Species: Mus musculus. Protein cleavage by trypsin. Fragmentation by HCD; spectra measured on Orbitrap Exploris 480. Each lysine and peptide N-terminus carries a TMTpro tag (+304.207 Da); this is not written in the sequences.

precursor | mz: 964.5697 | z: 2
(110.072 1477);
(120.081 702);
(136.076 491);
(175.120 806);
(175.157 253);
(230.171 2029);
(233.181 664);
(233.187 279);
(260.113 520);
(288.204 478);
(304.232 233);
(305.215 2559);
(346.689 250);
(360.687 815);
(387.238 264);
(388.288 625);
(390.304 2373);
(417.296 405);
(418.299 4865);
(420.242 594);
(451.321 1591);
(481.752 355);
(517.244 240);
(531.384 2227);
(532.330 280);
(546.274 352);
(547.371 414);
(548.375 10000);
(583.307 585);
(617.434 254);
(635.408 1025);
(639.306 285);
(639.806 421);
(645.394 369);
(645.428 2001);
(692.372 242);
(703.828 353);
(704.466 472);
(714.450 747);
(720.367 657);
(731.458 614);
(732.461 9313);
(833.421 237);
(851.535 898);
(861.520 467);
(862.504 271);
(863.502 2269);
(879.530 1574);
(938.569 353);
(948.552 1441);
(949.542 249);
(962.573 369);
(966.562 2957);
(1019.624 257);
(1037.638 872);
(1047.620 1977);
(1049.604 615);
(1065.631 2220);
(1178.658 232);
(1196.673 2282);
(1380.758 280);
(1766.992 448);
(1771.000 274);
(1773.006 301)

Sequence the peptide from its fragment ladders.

For the precursor at m/z 964.5697 in charge state 2+, the neutral mass is 1927.125 Da.

The y-ion series, read from the C-terminus, with a start of 19.018 (water plus a proton):
y1 451.321: +432.303 = K(+304.21)
y2 548.375: +97.054 = P
y3 635.408: +87.033 = S
y5 863.502: +228.094 = a gap (could be D + L/I, or E + V, or M + P, or N + N, in either order)
y6 962.573: +99.071 = V
y7 1049.604: +87.031 = S
Subtract the last y ion from the whole peptide (MH+): 878.53 = residues not identified by this step

The b ladder begins at 1.007 (a proton) and is read from the N-terminus:
b1 418.299: +417.292 = L/I with the terminal +304.21
b2 531.384: +113.085 = L/I
b3 645.428: +114.044 = N
b4 732.461: +87.033 = S
b5 879.530: +147.069 = F
b6 966.562: +87.032 = S
b7 1065.631: +99.069 = V
b8 1196.673: +131.042 = M
b10 1380.758: +184.085 = a gap (could be P + S, in either order)
What remains between the final b ion and the whole peptide (MH+, less water)? 529.36 = a gap (could be K(+304.21) + P, in either order)

Across the two ladders, b 1196.673 to the complement of y 635.408: 97.06 = P

The spectrum is assigned to ILNSFSVMPSPK, calculated mass 1927.110 Da. The ladders do not distinguish L from I.

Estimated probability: 99%
Peak assignments: immonium F 120.08 | whole tag 305.22 | a1 390.30 | b1 418.30 | y1 451.32 | b2 531.38 | y2 548.38 | a3 617.43 | y3 635.41 | b3 645.43 | a4 704.47 | b4-H2O 714.45 | b4 732.46 | a5 851.54 | b5-H2O 861.52 | b5-NH3 862.50 | y5 863.50 | b5 879.53 | a6 938.57 | b6-H2O 948.55 | b6-NH3 949.54 | y6 962.57 | b6 966.56 | a7 1037.64 | b7-H2O 1047.62 | y7 1049.60 | b7 1065.63 | b8-H2O 1178.66 | b8 1196.67 | b10 1380.76